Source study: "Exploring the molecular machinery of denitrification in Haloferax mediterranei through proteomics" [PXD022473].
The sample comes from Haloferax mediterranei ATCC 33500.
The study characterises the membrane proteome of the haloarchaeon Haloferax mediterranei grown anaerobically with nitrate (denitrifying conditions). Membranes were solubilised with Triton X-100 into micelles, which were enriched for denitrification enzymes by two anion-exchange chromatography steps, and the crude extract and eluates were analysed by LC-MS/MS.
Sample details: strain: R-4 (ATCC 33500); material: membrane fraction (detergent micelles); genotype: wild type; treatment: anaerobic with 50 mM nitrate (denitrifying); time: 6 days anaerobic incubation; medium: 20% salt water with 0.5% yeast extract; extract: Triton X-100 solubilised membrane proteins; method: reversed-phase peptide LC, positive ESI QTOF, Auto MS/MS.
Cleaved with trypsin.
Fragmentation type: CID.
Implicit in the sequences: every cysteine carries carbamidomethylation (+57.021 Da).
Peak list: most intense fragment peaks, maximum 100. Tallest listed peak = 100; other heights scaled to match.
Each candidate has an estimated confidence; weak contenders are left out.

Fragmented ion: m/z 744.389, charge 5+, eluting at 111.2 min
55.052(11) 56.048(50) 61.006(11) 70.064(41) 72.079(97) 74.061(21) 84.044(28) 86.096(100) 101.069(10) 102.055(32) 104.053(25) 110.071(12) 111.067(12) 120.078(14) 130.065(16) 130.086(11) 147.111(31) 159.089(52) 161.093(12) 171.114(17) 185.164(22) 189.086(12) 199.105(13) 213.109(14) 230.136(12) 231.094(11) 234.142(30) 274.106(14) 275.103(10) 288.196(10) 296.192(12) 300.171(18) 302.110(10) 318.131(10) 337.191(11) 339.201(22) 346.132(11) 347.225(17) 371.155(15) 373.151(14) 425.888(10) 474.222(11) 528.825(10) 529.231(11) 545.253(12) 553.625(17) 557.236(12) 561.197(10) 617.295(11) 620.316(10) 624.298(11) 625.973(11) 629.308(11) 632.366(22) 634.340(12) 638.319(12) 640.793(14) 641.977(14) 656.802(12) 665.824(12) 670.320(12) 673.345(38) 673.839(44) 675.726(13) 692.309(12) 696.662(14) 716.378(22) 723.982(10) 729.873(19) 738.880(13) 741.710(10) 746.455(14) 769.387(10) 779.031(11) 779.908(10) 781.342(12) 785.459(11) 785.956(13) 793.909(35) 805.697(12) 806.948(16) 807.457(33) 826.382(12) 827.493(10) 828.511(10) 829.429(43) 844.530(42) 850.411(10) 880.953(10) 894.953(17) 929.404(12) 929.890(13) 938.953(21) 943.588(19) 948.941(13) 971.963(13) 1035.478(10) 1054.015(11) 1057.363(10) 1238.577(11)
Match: IDVHYNPGHIQAIQAMSTEPTGDWLVVLNK(carb)LSK, low, 40%; else something else, low, 60%
Neutral mass: 3716.909 Da
Fragment ions: 70.06 is imm. P | 72.08 is imm. V | 74.06 is y1++ | 84.04 is imm. E-H2O | 86.10 is imm. L/I | 102.06 is imm. E | 104.05 is imm. M | 110.07 is imm. H | 130.09 is y1-NH3 | 147.11 is y1 | 159.09 is imm. W | 171.11 is int(PT-CO) | 189.09 is int(ST) | 199.11 is int(PT) | 234.14 is y2 | 300.17 is int(WL) | 302.11 is int(DW) | 347.23 is y3 | 371.16 is int(PTGD) | 557.24 is int(PTGDW) | 625.97 is b17+++ | 629.31 is b11-NH3++ | 632.37 is y5 | 670.32 is int(PTGDWL) | 673.35 is b12++ | 729.87 is b13++ | 793.91 is b14++ | 806.95 is y14++ | 827.49 is y7-NH3 | 829.43 is b15++ | 844.53 is y7 | 894.95 is b16++ | 943.59 is y8 | 1238.58 is b23++